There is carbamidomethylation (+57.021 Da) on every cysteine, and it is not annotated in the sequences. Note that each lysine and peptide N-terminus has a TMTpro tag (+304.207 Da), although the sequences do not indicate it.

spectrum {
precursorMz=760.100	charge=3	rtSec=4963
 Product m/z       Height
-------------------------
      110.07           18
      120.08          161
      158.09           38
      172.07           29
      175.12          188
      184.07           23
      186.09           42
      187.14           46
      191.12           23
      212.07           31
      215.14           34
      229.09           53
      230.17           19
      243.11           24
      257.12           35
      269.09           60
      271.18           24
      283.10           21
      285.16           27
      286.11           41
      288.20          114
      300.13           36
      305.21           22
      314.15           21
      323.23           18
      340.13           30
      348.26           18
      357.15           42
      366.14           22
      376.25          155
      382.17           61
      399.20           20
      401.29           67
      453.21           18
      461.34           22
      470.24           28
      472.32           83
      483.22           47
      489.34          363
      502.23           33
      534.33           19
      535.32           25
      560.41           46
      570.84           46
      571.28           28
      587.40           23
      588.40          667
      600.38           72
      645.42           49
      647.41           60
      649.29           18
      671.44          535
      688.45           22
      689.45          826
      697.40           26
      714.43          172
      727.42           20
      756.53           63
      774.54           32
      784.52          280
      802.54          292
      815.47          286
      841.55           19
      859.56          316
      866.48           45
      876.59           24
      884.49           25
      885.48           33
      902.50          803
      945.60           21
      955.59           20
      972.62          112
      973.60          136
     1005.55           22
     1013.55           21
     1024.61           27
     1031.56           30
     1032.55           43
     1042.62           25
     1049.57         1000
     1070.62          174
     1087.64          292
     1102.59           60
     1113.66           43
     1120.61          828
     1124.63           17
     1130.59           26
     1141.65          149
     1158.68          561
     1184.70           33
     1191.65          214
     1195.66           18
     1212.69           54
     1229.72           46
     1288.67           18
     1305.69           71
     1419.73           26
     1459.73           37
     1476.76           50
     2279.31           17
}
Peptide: ALVTLGNNAAFSTNQAIIR (very strong)
Monoisotopic mass: 2277.2766 Da
Explained intensity: 88%
Cleavages seen: 18 of 18
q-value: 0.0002
Precursor neutral mass: 2277.278 Da
Annotated peaks:
175.12,y1
288.20,y2
401.29,y3
472.32,y4
600.38,y5
714.43,y6
815.47,y7
902.50,y8
1049.57,y9
1120.61,y10
1191.65,y11
1305.69,y12
1419.73,y13
1476.76,y14
376.25,b1
489.34,b2
588.40,b3
689.45,b4
802.54,b5
859.56,b6
973.60,b7
1087.64,b8
1158.68,b9
1229.72,b10
158.09,y1-NH3
271.18,y2-NH3
697.40,y6-NH3
884.49,y8-H2O
885.48,y8-NH3
1031.56,y9-H2O
1032.55,y9-NH3
1102.59,y10-H2O
1288.67,y12-NH3
1459.73,y14-NH3
671.44,b4-H2O
784.52,b5-H2O
841.55,b6-H2O
955.59,b7-H2O
1070.62,b8-NH3
1141.65,b9-NH3
1212.69,b10-NH3
348.26,a1
461.34,a2
560.41,a3
774.54,a5
945.60,a7
172.07,int. GN
186.09,int. NA
187.14,int. TL-CO
215.14,int. TL
229.09,int. NN
243.11,int. NQ
285.16,int. LGN
286.11,int. GNN
300.13,int. NNA
314.15,int. NQA
357.15,int. GNNA
399.20,int. LGNN
120.08,immonium F
305.21,whole tag

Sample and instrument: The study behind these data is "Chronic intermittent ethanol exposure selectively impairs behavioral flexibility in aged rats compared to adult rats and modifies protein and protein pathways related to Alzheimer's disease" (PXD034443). The sample under study is from Rattus norvegicus. Experimental condition: material: hippocampus; time: young adult (8 weeks old at start); tmt mix: ethanol gavage and water gavage rats; fraction: 17. Protease: trypsin. Data were collected on Q Exactive HF.